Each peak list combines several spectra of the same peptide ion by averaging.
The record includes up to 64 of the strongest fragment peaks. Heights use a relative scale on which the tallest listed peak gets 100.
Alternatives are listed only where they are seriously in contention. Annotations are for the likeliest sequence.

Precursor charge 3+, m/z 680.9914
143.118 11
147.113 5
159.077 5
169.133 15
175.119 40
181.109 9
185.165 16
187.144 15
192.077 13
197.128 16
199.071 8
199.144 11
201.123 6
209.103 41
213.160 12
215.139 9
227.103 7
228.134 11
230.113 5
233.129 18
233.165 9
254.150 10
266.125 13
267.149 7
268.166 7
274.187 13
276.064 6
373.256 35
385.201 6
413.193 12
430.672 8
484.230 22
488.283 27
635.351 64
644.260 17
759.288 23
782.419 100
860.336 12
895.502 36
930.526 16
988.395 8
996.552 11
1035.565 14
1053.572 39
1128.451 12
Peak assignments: {"y1": 175.119, "y2": 274.187, "y3": 373.256, "y4": 488.283, "y5": 635.351, "y6": 782.419, "y7": 895.502, "y8": 996.552, "y9": 1053.572, "b2": 209.103, "b3": 266.125, "b4": 413.193, "b5": 484.230, "b6": 644.260, "b7": 759.288, "b8": 860.336, "b8++": 430.672, "b9": 988.395, "y9-H2O": 1035.565, "b11-H2O": 1128.451, "a2": 181.109, "a4": 385.201, "int GT": 159.077, "int TL-CO": 187.144, "int TL-H2O": 197.128, "int VV": 199.144, "int TL": 215.139, "int TQ": 230.113, "int C(cam)D": 276.064}
Top candidate: AHGFAC(cam)DTQGTLFFDVVR
Estimated confidence: secure
Mods: carbamidomethylation on C6 | Elemental formula: C91H133N25O27S | Monoisotopic mass: 2039.9523 Da | Matched intensity: 79% | Bonds covered: 16 of 17 | Taxon: Escherichia coli | Order taken from the database: A1-H2

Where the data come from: In terms of species, the sample is from Escherichia coli. Tandem mass spectra were obtained by HCD.